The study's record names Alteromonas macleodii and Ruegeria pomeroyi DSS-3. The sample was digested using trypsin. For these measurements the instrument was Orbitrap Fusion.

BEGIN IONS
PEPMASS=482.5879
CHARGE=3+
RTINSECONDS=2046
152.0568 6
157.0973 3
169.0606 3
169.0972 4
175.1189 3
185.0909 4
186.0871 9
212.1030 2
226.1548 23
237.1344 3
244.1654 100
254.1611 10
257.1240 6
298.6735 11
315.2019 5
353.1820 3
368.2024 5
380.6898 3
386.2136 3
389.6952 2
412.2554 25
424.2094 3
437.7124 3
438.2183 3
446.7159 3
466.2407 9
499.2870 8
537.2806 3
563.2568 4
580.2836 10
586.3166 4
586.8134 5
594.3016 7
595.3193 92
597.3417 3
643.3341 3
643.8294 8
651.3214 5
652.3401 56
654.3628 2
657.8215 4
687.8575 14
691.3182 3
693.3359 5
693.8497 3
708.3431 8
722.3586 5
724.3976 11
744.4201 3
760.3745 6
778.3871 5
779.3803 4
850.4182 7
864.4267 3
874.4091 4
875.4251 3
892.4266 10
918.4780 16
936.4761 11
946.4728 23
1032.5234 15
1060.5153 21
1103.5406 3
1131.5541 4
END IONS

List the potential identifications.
{"AANPRPDAGPSPAPK": 0.98}

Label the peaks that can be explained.
int. PS-CO = 157.0973 | int. PA = 169.0972 | int. PS = 185.0909 | int. AN = 186.0871 | int. NP = 212.1030 | y2-H2O = 226.1548 | y2 = 244.1654 | int. PR = 254.1611 | b3 = 257.1240 | y6(2+) = 298.6735 | y3 = 315.2019 | int. PSPA = 353.1820 | int. NPR = 368.2024 | y4 = 412.2554 | int. PRPD = 466.2407 | y5 = 499.2870 | int. PRPDA = 537.2806 | y12-H2O(2+) = 586.3166 | y12-H2O(2+) isotope = 586.8134 | int. PRPDAG = 594.3016 | y12(2+) = 595.3193 | y13-H2O(2+) = 643.3341 | y13-NH3(2+) = 643.8294 | y13(2+) = 652.3401 | y14(2+) = 687.8575 | b7 = 722.3586 | y8 = 724.3976 | b9 = 850.4182 | y10 = 936.4761 | b12 = 1131.5541

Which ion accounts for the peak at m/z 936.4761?
The ion observed at m/z 936.4761 is y10. It represents the last 10 residues (PDAGPSPAPK), charge 1+.

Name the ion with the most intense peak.
m/z 244.1654 is identified as y2, representing the last 2 residues (PK), charge 1+.